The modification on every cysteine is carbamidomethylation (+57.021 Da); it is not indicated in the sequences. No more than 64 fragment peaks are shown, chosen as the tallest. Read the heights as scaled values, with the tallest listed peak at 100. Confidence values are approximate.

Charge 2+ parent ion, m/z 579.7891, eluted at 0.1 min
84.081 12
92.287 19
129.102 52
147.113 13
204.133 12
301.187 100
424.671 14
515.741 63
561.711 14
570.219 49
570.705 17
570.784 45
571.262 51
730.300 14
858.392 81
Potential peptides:
1) KEEDNNKPGK: very strong, 99%
Precursor mass error: -3.5 ppm
Intensity explained: 70%
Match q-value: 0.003
Protein match: Immunoglobulin G-binding protein A (spa, P38507)
Residues: 327-336
Neutral mass: 1157.564 Da
Marked peaks:
y1 +K 147.113
y2 +G 204.133
y3 +P 301.187
y9++ 515.741
b6 730.300
b7 +K 858.392
y1-H2O 129.102
precursor-H2O++ 570.784
imm. K-NH3 84.081

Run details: The sample comes from Rattus norvegicus. Experimental condition: strain: PC12; material: cells; treatment: none (naive); extract: immunoprecipitate, on-bead tryptic digest; mixed pair: Upf1 IP (heavy 18O) and IgG control IP (light 16O). Digestion: trypsin. Measured on Q Exactive (HCD).